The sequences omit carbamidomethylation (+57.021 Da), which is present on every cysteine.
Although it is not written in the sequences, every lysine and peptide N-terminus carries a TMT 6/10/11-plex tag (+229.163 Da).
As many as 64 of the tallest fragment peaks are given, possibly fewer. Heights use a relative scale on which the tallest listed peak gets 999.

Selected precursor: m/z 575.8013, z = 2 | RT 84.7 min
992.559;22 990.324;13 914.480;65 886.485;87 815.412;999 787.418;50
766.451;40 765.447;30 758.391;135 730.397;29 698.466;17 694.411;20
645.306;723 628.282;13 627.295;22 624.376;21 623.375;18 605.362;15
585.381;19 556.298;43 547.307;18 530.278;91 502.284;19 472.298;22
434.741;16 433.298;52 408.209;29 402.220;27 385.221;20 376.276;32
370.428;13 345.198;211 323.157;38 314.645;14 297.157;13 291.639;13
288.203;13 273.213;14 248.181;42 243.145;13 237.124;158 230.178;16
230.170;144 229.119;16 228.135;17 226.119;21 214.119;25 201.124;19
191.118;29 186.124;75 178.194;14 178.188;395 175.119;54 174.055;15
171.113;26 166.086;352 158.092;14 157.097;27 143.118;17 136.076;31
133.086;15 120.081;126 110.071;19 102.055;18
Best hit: NGEDLGVAF - 99%
Formula: C48[13C]4H80N11[15N]O17 | Bond coverage: 6 of 8 | Protein's organism: Homo sapiens | Measured neutral mass: 1149.588 Da | Specificity: one end was not made by the enzyme | Order taken from the database: N1-E3
Ion assignments:
815.412: b6
645.306: b4
166.086: y1
237.124: y2
230.170: cleaved tag
758.391: b5
120.081: imm(F)
530.278: b3
886.485: a7
914.480: b7
787.418: a6
730.397: a5
157.097: internal GV
171.113: internal LG
627.295: b4-H2O
502.284: a3
201.124: internal DL-CO
102.055: imm(E)
143.118: internal LG-CO
228.135: internal GVA
229.119: internal DL
628.282: b4-NH3

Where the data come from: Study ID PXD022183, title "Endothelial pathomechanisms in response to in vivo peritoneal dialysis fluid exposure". Sample source (organism): Homo sapiens. Digestion enzyme: trypsin. The peptide ions were fragmented by HCD; the mass spectrometer was Q Exactive.